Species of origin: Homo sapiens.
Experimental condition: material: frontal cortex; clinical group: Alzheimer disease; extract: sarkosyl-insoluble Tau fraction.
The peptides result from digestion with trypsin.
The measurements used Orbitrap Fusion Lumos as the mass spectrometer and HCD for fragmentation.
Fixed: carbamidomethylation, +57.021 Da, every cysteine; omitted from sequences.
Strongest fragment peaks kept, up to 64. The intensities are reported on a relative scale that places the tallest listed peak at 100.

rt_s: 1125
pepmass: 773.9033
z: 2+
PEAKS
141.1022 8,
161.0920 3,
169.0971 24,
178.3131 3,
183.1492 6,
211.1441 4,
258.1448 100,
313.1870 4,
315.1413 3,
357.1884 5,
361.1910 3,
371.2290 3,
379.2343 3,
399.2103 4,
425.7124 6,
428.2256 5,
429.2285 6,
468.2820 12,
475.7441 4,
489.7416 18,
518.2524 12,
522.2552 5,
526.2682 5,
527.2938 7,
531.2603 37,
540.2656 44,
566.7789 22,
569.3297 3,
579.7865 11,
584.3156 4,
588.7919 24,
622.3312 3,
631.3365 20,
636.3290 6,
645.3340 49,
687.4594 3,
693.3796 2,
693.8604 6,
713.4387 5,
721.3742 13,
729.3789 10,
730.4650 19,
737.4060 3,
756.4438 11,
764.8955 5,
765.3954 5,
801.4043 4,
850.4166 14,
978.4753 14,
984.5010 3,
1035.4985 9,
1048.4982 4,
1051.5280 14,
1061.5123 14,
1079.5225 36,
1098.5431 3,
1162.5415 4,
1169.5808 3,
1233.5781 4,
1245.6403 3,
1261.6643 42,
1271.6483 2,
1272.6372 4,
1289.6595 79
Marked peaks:
* 161.0920 = y2+ +AA
* 258.1448 = y3+ +P
* 371.2290 = y4+ +L
* 468.2820 = y5+ +P
* 569.3297 = y6+ +T
* 357.1884 = b3+ +RAE
* 527.2938 = b5+ +GL
* 584.3156 = b6+ +G
* 721.3742 = b7+ +H
* 361.1910 = b7++
* 850.4166 = b8+ +E
* 425.7124 = b8++
* 978.4753 = b9+ +Q
* 489.7416 = b9++
* 1079.5225 = b10+ +T
* 540.2656 = b10++
* 588.7919 = b11++ +P
* 1289.6595 = b12+ +L
* 645.3340 = b12++
* 693.8604 = b13++ +P
* 729.3789 = b14++ +A
* 1061.5123 = b10-H2O+
* 531.2603 = b10-H2O++
* 579.7865 = b11-H2O++
* 1271.6483 = b12-H2O+
* 1272.6372 = b12-NH3+
* 636.3290 = b12-H2O++
* 693.3796 = a7+
* 1051.5280 = a10+
* 1261.6643 = a12+
* 764.8955 = prec-H2O++
* 765.3954 = prec-NH3++
* 141.1022 = int. PA-CO
* 169.0971 = int. PA
* 183.1492 = int. PL-CO
* 211.1441 = int. PL
* 379.2343 = int. PLPA
Rank 1: RAEGLGHEQTPLPAA
Match probability: 0.99
PTMs: none | Mass error: +1.4 ppm | Matched intensity: 79% | Cleavages seen: 11 of 14 | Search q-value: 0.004 | Species: Homo sapiens | Precursor neutral mass: 1545.792 Da | Termini: one end was not made by the enzyme